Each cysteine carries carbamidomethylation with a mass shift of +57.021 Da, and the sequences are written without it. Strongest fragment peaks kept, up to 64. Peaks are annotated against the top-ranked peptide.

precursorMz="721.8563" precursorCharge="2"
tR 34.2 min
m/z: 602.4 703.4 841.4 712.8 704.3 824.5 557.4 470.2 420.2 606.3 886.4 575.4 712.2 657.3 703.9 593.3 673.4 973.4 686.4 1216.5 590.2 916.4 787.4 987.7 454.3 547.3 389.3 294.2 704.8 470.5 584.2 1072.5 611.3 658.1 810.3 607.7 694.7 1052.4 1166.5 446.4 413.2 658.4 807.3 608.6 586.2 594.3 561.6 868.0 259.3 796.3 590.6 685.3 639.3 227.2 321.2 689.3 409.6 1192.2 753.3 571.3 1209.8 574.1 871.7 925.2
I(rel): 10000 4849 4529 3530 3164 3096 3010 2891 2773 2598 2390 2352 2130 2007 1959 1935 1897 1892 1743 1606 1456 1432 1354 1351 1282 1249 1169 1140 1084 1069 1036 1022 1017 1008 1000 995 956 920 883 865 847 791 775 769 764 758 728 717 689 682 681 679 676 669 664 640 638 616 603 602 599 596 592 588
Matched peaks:
y3+ +SSK: 321.2
y6+ +PPS: 602.4
y7+ +A: 673.4
y8+ +N: 787.4
y9+ +E: 916.4
y12+ +NDA: 1216.5
b2+ +LL: 227.2
b8+: 841.4
y6-H2O+: 584.2
b6-NH3+: 639.3
b7-NH3+: 753.3
b8-NH3+: 824.5
precursor-H2O++: 712.8
Interpretation: LLNDAENAPPSSSK [99%]
Modifications: none
Formula: C60H99N17O24
Precursor error: -4.7 ppm
Bond coverage: 6 of 13
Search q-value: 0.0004
From protein: 3-hydroxyisobutyryl-coenzyme A hydrolase (AB1Y20_009378, A0AB34K3N7)
Position in protein: 324-337
Organism: Prymnesium parvum
Stretches of unproven order: N3-A5, P9-S11, S12-K14

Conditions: This sample is of Prymnesium parvum origin. Recorded for this sample: strain: 12B1; material: lyophilized cell pellet; extract: tryptic peptides (urea/SDS lysate). The protease used was trypsin. Fragmentation: CID; instrument: Orbitrap Fusion. The fragment scans are low resolution (about ±0.5 m/z).